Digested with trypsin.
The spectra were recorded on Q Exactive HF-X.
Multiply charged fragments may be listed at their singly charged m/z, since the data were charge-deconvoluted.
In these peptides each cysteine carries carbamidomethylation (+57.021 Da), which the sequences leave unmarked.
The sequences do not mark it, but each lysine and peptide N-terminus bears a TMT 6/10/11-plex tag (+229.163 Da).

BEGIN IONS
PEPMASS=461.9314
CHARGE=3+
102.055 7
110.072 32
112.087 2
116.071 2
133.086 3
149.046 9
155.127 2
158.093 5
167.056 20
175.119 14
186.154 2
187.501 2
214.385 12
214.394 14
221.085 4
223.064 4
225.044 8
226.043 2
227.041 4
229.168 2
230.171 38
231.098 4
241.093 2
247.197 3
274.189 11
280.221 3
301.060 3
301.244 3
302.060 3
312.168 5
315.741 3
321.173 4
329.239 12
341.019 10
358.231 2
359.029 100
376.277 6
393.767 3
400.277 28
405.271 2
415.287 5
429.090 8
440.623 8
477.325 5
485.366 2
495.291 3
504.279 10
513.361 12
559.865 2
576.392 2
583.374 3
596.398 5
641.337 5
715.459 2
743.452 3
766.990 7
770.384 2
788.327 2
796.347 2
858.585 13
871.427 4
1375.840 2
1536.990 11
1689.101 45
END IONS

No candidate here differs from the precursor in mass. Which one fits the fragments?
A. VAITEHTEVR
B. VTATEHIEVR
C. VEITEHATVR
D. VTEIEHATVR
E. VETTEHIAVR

Candidate A, VAITEHTEVR. Ion matches (b and y): 11 for A, 3 for B, 3 for C, 3 for D and 3 for E.

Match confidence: 99%
Fragment matches: y1 (175.119), y2 (274.189), y4 (504.279), y5 (641.337), y5^2 (321.173), y6 (770.384), y7 (871.427), b1 (329.239), b2 (400.277), b3 (513.361), b5 (743.452), y1-17 (158.093), y5-18^2 (312.168), b4-18 (596.398), a1 (301.244), a3 (485.366), a5 (715.459), immonium E (102.055), immonium H (110.072), immonium R-17 (112.087), whole tag (230.171)